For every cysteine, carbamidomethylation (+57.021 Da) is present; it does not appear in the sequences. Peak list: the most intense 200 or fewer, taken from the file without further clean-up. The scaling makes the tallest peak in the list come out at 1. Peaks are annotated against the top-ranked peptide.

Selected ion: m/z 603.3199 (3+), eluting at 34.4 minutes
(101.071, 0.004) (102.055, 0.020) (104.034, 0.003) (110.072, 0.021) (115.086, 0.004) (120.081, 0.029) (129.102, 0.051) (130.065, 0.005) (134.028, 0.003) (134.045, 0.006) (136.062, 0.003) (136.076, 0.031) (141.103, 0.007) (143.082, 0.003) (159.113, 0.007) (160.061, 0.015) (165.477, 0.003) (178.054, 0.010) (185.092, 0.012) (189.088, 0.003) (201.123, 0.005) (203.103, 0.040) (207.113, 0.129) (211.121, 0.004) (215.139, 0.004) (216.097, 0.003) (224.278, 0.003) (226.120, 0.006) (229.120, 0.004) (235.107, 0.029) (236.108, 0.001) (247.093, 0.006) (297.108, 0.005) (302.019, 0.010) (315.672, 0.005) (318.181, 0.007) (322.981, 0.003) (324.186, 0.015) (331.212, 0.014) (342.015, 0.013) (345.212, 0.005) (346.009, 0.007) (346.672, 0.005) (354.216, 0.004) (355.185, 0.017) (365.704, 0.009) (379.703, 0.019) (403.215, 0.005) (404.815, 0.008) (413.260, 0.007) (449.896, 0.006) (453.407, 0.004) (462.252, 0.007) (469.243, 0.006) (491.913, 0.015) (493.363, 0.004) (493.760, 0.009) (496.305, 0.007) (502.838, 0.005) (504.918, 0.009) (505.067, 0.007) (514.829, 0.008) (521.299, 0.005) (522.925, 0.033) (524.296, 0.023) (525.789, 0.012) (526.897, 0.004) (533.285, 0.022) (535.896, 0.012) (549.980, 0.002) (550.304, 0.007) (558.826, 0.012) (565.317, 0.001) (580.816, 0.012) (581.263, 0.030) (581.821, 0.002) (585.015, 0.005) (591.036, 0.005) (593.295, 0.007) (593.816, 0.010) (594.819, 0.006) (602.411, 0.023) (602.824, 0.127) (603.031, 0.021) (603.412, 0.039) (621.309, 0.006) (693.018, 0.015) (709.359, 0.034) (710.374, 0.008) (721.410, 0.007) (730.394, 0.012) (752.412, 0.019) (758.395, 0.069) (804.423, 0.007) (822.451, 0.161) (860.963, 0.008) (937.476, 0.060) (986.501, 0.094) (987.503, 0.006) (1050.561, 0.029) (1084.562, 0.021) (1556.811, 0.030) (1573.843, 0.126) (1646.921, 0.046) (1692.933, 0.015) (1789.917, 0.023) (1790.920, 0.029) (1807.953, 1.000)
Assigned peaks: 134.05 -> y1 +D; 297.11 -> y2 +Y; 581.26 -> y4 +RQ; 709.36 -> y5 +K; 355.19 -> y5++; 822.45 -> y6 +L; 937.48 -> y7 +D; 469.24 -> y7++; 1050.56 -> y8 +L; 525.79 -> y8++; 1573.84 -> y13; 860.96 -> y14++ +F; 235.11 -> b2 +SF; 462.25 -> b4 +AR; 533.29 -> b5 +A; 315.67 -> b6++ +P; 758.40 -> b7 +Q; 379.70 -> b7++; 986.50 -> b9 +LD; 493.76 -> b9++; 550.30 -> b10++ +L; 346.67 -> y5-NH3++; 804.42 -> y6-H2O; 403.22 -> y6-NH3++; 580.82 -> y9-H2O++; 1556.81 -> y13-NH3; 207.11 -> a2; 1807.95 -> precursor; 413.26 -> int KRQ; 101.07 -> imm(Q); 120.08 -> imm(F); 136.08 -> imm(Y); 236.11 -> b2 iso1; 987.50 -> b9 iso1
Rank 1: SFARAPQLDLKRQYD [confident, 99%]
Mass error: +0.1 ppm; Backbone bonds with an ion: 12 of 14; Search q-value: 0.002; Source protein: Secretogranin-1 (Chgb, P16014); Taxon: Mus musculus; Measured neutral mass: 1806.938 Da; Order taken from the database: A3-R4, R12-Q13

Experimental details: Sampled organism(s): Mus musculus. Undigested sample; no protease applied. Which instrument? Q Exactive.